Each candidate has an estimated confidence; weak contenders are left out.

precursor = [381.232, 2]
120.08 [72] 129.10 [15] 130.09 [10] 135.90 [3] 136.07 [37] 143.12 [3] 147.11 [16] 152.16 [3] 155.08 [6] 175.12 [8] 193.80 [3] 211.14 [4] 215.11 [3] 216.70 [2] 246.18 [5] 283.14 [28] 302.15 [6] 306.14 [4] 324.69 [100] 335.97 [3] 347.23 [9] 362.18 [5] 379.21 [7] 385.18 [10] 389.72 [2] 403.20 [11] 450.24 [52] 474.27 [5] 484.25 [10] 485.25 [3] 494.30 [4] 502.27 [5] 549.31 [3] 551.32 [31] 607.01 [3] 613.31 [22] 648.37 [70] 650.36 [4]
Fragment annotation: y1 +K at 147.11, y2 +V at 246.18, y3 +T at 347.23, y4 +F at 494.30, y5 +G at 551.32, y6 +P at 648.37, y6^2 at 324.69, b2 +IP at 211.14, y1-H2O at 129.10, y1-NH3 at 130.09, int(PG) at 155.08, int(PGF) at 302.15, int(GFT) at 306.14, int(PGFT) at 403.20, imm. F at 120.08
Rank 1: IPGFTVK, probability 0.99
Mods: none
Molecular formula: C37H60N8O9
Intensity explained: 62%
Bond coverage: 6 of 6
Neutral mass: 760.449 Da
Stretches of unproven order: none

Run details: In terms of species, the sample is from Caenorhabditis elegans. Sample conditions: material: embryos; treatment: heat stress (26 °C); extract: GFP-Trap immunoprecipitation. Digestion protease: trypsin. Measured on Orbitrap Exploris 480 (HCD).